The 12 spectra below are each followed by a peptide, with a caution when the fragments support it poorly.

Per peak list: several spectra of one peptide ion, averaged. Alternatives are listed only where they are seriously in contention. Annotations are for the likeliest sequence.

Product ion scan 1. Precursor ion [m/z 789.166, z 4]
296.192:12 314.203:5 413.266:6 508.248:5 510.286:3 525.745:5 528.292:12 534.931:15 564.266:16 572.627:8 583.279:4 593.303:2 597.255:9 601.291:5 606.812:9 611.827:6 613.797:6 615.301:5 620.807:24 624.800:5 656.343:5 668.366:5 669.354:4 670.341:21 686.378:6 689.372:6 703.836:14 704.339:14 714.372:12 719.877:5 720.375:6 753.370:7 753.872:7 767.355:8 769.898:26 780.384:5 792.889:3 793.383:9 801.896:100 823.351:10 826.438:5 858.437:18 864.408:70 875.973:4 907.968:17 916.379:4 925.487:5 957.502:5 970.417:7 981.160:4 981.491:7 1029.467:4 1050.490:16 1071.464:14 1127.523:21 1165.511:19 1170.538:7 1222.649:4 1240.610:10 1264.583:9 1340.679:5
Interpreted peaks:
y5 689.37
y10²⁺ 624.80
y12²⁺ +GT 703.84
y13²⁺ +V 753.37
y14²⁺ +P 801.90
y14³⁺ 534.93
y15²⁺ +L 858.44
y15³⁺ 572.63
y16²⁺ +V 907.97
y17²⁺ +V 957.50
y26³⁺ 981.16
b5 601.29
b7 +KP 826.44
b10 +DAD 1127.52
b10²⁺ 564.27
b11 +I 1240.61
b11²⁺ 620.81
b12²⁺ +V 670.34
b13²⁺ +V 719.88
y14-CH4SO²⁺ 769.90
y14-H2O²⁺ 792.89
y14-NH3²⁺ 793.38
y16-CH4SO²⁺ 875.97
b5-H2O 583.28
y12²⁺ iso1 704.34
b13²⁺ iso1 720.38
y13²⁺ iso1 753.87
y26³⁺ iso1 981.49
Proposed sequence: VILC(+57.02)DKPDADIVVLPVGTPVTM(+15.99)DFRPNR [0.90]
Calculated mass: 3152.6362 Da | Cleavages seen: 12 of 27

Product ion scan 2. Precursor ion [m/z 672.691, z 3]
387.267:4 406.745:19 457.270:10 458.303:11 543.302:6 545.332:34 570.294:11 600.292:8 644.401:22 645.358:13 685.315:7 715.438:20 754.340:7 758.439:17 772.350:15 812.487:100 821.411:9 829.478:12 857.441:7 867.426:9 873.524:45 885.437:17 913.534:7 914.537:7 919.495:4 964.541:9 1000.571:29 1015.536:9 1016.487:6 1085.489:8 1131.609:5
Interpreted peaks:
y3 +VIR 387.27
y4 +A 458.30
y5 +S 545.33
y6 +V 644.40
y7 +A 715.44
y8 +P 812.49
y8²⁺ 406.75
y9 +T 913.53
y9²⁺ 457.27
y10 +S 1000.57
y11 +M 1131.61
b5 570.29
b6 +N(+0.98) 685.32
b7 +S 772.35
b8 +L 885.44
b9 +M 1016.49
y17-NH3²⁺ 857.44
b7-H2O 754.34
b8-H2O 867.43
b10-H2O 1085.49
y9 iso1 914.54
Proposed sequence: VWVGQN(+0.98)SLMSTPAVSAVIR [0.90] / VWVGQ(+0.98)NSLMSTPAVSAVIR [0.10]
Same sequence; the site is what is uncertain.
Calculated mass: 2015.0510 Da | Cleavages seen: 12 of 18

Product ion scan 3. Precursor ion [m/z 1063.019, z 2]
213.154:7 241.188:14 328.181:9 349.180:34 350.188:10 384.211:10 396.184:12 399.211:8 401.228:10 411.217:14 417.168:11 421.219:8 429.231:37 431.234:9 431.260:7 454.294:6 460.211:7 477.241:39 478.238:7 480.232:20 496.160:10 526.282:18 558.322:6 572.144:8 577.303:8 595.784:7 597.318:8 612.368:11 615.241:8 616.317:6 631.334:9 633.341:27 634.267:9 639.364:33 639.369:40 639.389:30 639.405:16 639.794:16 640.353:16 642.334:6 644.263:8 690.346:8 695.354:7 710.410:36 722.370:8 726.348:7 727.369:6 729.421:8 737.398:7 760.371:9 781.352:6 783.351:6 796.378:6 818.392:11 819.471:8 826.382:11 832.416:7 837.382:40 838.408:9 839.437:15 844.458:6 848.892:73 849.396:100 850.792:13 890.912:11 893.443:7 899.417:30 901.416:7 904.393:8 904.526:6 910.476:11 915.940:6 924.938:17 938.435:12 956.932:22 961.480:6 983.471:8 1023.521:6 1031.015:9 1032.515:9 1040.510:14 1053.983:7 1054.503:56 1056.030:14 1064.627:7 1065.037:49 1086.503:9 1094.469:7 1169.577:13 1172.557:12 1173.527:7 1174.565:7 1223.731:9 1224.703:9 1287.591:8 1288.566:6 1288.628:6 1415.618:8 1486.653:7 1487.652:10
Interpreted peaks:
y3 +AMK 349.18
y5 +GA 477.24
y7 +GV 633.34
y9 +GM(+15.99) 837.38
y10 +T 938.44
y12 +SF 1172.56
y14 +EN 1415.62
y15 +A 1486.65
y17²⁺ +PI 848.89
y18²⁺ +T 899.42
y19²⁺ +D 956.93
b2 +VL 213.15
b3 +D 328.18
b4 +T 429.23
b5 +P 526.28
b6 +I 639.37
b7 +A 710.41
b8 +E 839.44
b10 +NS 1040.51
b12 +FT 1288.63
y5-NH3 460.21
y7-NH3 616.32
y18-NH3²⁺ 890.91
y19-CH4SO²⁺ 924.94
b4-H2O 411.22
b11-H2O 1169.58
precursor-CH4SO²⁺ 1031.02
precursor-H2O²⁺ 1053.98
precursor-NH3²⁺ 1054.50
y3 iso1 350.19
y5 iso1 478.24
y17²⁺ iso1 849.40
y15 iso1 1487.65
Proposed sequence: VLDTPIAENSFTGM(+15.99)GVGAAMK [0.99]
Calculated mass: 2124.0231 Da | Cleavages seen: 14 of 20

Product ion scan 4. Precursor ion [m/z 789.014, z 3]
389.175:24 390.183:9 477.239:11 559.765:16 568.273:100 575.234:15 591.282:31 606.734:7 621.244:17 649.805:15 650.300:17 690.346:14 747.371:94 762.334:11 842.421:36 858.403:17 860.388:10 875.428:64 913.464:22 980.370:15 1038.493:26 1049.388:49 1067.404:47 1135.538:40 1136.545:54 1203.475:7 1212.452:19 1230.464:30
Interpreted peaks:
y4 477.24
y5 +N 591.28
y6 +V 690.35
y7 +G 747.37
y8 +Q 875.43
y9 +Y 1038.49
y10 +P 1135.54
y10²⁺ 568.27
y11²⁺ +Y 649.81
b6 621.24
b9 +TEE 980.37
b10 +S 1067.40
b11 +Y 1230.46
y8-NH3 858.40
y10-NH3²⁺ 559.77
b10-H2O 1049.39
b11-H2O 1212.45
internal-PYQ 389.18
internal-PYQ iso1 390.18
y11²⁺ iso1 650.30
y10 iso1 1136.55
Proposed sequence: YN(+0.98)GGLDTEESYPYQGVNGIC(+57.02)K [0.99]
Calculated mass: 2364.0216 Da | Cleavages seen: 10 of 20

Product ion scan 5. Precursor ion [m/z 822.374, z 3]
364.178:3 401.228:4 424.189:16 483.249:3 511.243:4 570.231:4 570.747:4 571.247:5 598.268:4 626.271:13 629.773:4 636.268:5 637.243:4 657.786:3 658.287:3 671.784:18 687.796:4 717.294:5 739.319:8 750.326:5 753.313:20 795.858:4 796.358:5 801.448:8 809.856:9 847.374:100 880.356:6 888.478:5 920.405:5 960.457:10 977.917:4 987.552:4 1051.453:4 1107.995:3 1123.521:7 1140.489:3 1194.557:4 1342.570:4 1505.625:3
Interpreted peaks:
y5 637.24
y6 +L 750.33
y7 +P 847.37
y7²⁺ 424.19
y8 +I 960.46
y9 +Y 1123.52
y10 +A 1194.56
y15²⁺ 920.41
y16²⁺ +D 977.92
y17²⁺ +F 1051.45
y18²⁺ +L 1108.00
b3 +YSL 364.18
b4 +F 511.24
b5 +D 626.27
b9 1140.49
b9²⁺ 570.75
b10²⁺ +M 636.27
b11 +A 1342.57
b11²⁺ 671.78
b12 +Y 1505.63
b12²⁺ 753.31
b13²⁺ +I 809.86
a4 483.25
internal-PLDED 570.23
internal-PC(+57.02)KEMA 717.29
b9²⁺ iso1 571.25
Proposed sequence: YSLFDPC(+57.02)KEMAYIPLDEDMK [0.99]
Calculated mass: 2464.1001 Da | Cleavages seen: 11 of 19

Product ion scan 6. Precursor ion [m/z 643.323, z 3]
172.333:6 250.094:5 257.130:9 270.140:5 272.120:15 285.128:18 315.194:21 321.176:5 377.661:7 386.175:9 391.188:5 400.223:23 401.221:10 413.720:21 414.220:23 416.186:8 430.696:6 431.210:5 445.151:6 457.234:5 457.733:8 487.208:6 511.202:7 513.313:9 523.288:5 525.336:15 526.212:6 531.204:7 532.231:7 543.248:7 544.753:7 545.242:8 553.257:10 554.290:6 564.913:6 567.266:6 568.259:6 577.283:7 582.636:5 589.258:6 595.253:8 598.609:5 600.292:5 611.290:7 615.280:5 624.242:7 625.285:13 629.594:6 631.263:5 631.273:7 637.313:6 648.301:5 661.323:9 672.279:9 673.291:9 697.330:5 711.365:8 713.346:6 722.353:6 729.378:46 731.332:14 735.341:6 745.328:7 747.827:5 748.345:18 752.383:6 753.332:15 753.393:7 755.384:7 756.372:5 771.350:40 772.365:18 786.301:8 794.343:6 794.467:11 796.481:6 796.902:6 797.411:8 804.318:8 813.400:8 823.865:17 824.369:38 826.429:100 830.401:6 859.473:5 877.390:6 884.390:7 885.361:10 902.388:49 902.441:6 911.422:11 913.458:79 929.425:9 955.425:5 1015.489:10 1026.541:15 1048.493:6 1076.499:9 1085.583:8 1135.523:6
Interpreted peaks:
y3 +PQR 400.22
y6 +SEI 729.38
y7 +P 826.43
y7²⁺ 413.72
y8 +S 913.46
y8²⁺ 457.23
y9 +L 1026.54
b5 487.21
b8 +GVQ 771.35
b9 +M 902.39
y6-H2O 711.37
b6-H2O 526.21
b7-H2O 625.29
b8-H2O 753.33
b9-H2O 884.39
b9-NH3 885.36
precursor-H2O³⁺ 637.31
internal-N(+0.98)GV 272.12
internal-GVQM 416.19
y3 iso1 401.22
b8 iso1 772.37
Proposed sequence: VGSQN(+0.98)GVQMLSPSEIPQR [0.80] / VGSQNGVQ(+0.98)MLSPSEIPQR [0.05]
Same sequence; the site is what is uncertain.

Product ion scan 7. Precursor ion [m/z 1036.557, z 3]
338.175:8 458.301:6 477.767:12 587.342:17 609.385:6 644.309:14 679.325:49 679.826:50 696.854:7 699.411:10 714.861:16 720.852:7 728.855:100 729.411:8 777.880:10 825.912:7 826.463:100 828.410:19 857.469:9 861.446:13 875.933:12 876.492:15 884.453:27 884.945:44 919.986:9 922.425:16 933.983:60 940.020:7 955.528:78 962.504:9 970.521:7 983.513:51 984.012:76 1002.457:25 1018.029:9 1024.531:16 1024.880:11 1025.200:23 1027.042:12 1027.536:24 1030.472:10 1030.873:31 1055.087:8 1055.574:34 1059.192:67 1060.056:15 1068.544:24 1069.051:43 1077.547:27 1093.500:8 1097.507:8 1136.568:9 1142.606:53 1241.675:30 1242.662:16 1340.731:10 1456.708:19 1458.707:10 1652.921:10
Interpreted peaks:
y4 458.30
y5 +E 587.34
y7 +AA 729.41
y8 +Q 857.47
y9²⁺ +P 477.77
y10 +T 1055.57
y11 +S 1142.61
y12 +V 1241.68
y13 +V 1340.73
y16²⁺ +PTI 826.46
y19²⁺ +GAV 940.02
b9 1002.46
b13²⁺ 679.33
b14 +V 1456.71
b14²⁺ 728.86
b17²⁺ +PTI 884.45
b18²⁺ +V 933.98
b19²⁺ +V 983.51
b20²⁺ +S 1027.04
b21²⁺ +T 1077.55
b17-NH3²⁺ 875.93
b20-H2O²⁺ 1018.03
b21-H2O²⁺ 1068.54
b21-NH3²⁺ 1069.05
precursor-NH3³⁺ 1030.87
b13²⁺ iso1 679.83
b17²⁺ iso1 884.95
b19²⁺ iso1 984.01
b20²⁺ iso1 1027.54
y12 iso1 1242.66
Proposed sequence: YGHN(+0.98)GLM(+15.99)LVQVGAVPTIVVSTPQAAEAVLR [0.90]
Calculated mass: 3106.6485 Da | Cleavages seen: 13 of 29

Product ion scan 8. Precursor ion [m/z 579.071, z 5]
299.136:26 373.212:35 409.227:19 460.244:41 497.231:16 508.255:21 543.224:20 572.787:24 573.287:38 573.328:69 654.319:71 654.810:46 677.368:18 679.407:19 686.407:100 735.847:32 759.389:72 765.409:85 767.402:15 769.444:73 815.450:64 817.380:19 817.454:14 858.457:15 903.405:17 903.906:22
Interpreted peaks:
y3 +PHR 409.23
y6 +PMK 765.41
y10²⁺ 572.79
y11²⁺ +Y 654.32
y12²⁺ +Y 735.85
y13²⁺ +Y 817.38
y15²⁺ +GD 903.41
b4 497.23
y11²⁺ iso1 654.81
y15²⁺ iso1 903.91
Proposed sequence: VSYFYEPSIGDYYYGQGHPMKPHR [0.90]
Calculated mass: 2890.3173 Da | Cleavages seen: 8 of 23

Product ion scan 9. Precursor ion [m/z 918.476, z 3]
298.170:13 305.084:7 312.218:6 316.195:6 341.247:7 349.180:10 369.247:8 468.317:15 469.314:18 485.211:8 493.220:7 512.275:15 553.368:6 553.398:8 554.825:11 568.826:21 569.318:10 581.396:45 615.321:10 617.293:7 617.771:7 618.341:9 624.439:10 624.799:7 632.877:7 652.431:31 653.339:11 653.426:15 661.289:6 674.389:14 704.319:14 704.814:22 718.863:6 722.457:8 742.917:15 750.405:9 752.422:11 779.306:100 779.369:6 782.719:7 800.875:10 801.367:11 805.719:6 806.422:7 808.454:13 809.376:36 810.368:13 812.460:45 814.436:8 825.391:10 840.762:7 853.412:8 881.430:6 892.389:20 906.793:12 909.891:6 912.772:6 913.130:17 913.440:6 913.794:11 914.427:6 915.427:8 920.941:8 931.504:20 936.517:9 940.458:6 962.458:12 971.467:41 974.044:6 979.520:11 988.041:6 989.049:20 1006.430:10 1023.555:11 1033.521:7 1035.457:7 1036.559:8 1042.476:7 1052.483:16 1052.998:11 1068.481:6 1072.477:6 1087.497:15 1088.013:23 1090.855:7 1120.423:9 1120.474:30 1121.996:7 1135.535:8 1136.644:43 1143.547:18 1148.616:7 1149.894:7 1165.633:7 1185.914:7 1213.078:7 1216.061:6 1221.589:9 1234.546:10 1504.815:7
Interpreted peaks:
y5 493.22
y8 +N(+0.98)GN 779.31
y9 +I 892.39
y10 +N 1006.43
y11 +N 1120.47
y14²⁺ +SSI 704.32
y16²⁺ +PL 809.38
y19²⁺ +PNL 971.47
y22²⁺ +LAC(+57.02) 1143.55
y24²⁺ +GV 1221.59
b4 369.25
b5 +V 468.32
b6 +L 581.40
b7 +A 652.43
b8 +C(+57.02) 812.46
b10 +PN 1023.56
b11 +L 1136.64
y16-NH3²⁺ 800.88
y18-NH3²⁺ 914.43
y19-H2O²⁺ 962.46
y20-H2O²⁺ 1042.48
y24-NH3²⁺ 1213.08
a4 341.25
a6 553.40
a7 624.44
internal-PLS 298.17
internal-C(+57.02)PNL 485.21
b7 iso1 653.43
y14²⁺ iso1 704.81
y16-NH3²⁺ iso1 801.37
Proposed sequence: VVLGVLAC(+57.02)PNLPLSSINNIN(+0.98)GNSSGDK [0.80] / VVLGVLAC(+57.02)PNLPLSSINNINGN(+0.98)SSGDK [0.15]
Same sequence; the site is what is uncertain.

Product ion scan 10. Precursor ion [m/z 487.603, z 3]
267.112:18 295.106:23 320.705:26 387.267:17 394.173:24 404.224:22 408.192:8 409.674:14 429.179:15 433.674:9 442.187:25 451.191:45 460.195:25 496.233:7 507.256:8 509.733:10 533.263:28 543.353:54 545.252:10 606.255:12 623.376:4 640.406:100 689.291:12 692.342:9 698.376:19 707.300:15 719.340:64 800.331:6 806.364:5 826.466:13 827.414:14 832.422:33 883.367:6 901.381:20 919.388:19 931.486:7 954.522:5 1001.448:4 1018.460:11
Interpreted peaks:
y3 +VIR 387.27
y5 +GV 543.35
y6 +P 640.41
y6²⁺ 320.71
y8 +GE 826.47
y9 +Q 954.52
b2 +YM 295.11
b3 +V 394.17
b4 +I 507.26
y6-NH3 623.38
a2 267.11
Proposed sequence: YMVIQGEPGVVIR [0.99]
Calculated mass: 1459.7857 Da | Cleavages seen: 7 of 12

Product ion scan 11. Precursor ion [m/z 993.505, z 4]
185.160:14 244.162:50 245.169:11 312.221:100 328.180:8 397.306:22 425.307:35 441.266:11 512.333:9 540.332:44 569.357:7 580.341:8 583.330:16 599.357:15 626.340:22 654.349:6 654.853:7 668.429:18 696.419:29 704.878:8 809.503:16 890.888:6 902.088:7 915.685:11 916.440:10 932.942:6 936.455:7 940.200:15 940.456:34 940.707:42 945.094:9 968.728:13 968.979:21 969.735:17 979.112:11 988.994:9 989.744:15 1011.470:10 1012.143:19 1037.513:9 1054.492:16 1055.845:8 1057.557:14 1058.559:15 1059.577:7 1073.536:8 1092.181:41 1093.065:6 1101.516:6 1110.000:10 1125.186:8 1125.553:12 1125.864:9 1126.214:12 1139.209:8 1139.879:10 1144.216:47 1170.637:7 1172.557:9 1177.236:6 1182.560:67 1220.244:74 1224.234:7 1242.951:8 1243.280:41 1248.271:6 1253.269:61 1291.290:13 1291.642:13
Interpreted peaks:
y2 +PK 244.16
y9 1057.56
y10 +L 1170.64
y11²⁺ +H 654.35
y12²⁺ +T 704.88
y17²⁺ 1037.51
y24³⁺ 979.11
y25³⁺ +V 1012.14
y28³⁺ +VIQ 1125.55
y31⁴⁺ +LDG 915.69
y33³⁺ +LV 1291.29
y33⁴⁺ 968.73
b3 +VLV 312.22
b4 +L 425.31
b5 +D 540.33
b7 +GV 696.42
b8 +I 809.50
b32³⁺ 1243.28
y5-NH3 583.33
b17-H2O²⁺ 940.46
a2 185.16
a4 397.31
a5 512.33
a7 668.43
precursor-H2O⁴⁺ 988.99
internal-VLD 328.18
internal-LVLD 441.27
y2 iso1 245.17
y11²⁺ iso1 654.85
y33⁴⁺ iso1 968.98
y9 iso1 1058.56
y9 iso2 1059.58
y33³⁺ iso1 1291.64
Proposed sequence: VLVLDGVIQVTERDEC(+57.02)AYQ(+0.98)EMITHLPLC(+57.02)SIKDPK [0.65] / VLVLDGVIQ(+0.98)VTERDEC(+57.02)AYQEMITHLPLC(+57.02)SIKDPK [0.25]
Same sequence; the site is what is uncertain.

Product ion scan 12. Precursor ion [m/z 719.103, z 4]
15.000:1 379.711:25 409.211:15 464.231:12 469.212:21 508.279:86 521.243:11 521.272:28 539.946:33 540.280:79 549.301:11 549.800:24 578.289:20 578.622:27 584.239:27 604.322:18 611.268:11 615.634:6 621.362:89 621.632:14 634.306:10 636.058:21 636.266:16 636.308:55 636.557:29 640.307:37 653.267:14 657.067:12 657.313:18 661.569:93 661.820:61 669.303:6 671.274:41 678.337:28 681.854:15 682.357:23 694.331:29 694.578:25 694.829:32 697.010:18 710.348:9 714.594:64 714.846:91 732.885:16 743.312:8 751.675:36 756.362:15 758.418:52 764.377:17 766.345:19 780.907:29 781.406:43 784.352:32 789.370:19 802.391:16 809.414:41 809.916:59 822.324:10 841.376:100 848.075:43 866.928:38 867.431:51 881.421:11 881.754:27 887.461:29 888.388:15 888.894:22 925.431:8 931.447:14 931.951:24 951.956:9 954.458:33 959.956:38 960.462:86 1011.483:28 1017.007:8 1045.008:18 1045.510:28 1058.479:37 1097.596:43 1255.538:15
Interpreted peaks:
y3 +SFR 409.21
y4 +V 508.28
y5 +L 621.36
y6 +H 758.42
y6²⁺ 379.71
y7 +E 887.46
y9 +PI 1097.60
y9²⁺ 549.30
y11²⁺ +HQ(+0.98) 682.36
y12²⁺ +T 732.89
y13²⁺ +P 781.41
y13³⁺ 521.27
y14²⁺ +G 809.92
y14³⁺ 540.28
y15²⁺ +D 867.43
y15³⁺ 578.62
y16²⁺ +E 931.95
y16³⁺ 621.63
y17²⁺ +G 960.46
y18²⁺ +L 1017.01
y18³⁺ 678.34
y19²⁺ +G 1045.51
y22³⁺ +DSI 802.39
y23³⁺ +H 848.08
y23⁴⁺ 636.31
y24³⁺ +T 881.75
y24⁴⁺ 661.57
y25³⁺ +M 925.43
y25⁴⁺ 694.33
b4 469.21
b5 +D 584.24
b6 +S 671.27
b7 +I 784.35
b8 +G 841.38
b9 +L 954.46
b10 +G 1011.48
b12 +ED 1255.54
b17²⁺ 888.89
b20²⁺ +PIE 1058.48
b21³⁺ +H 751.68
b22³⁺ +L 789.37
y5-NH3 604.32
y17-NH3²⁺ 951.96
b6-H2O 653.27
b7-H2O 766.35
a7 756.36
precursor-H2O⁴⁺ 714.59
precursor-NH3⁴⁺ 714.85
y23⁴⁺ iso1 636.56
y24⁴⁺ iso1 661.82
y25⁴⁺ iso1 694.58
y25⁴⁺ iso2 694.83
Proposed sequence: VMTHDSIGLGEDGPTHQ(+0.98)PIEHLVSFR [0.99]
Calculated mass: 2872.3814 Da | Cleavages seen: 21 of 25

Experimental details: Sample origin: Zea mays. The technique used to fragment the peptides was CID.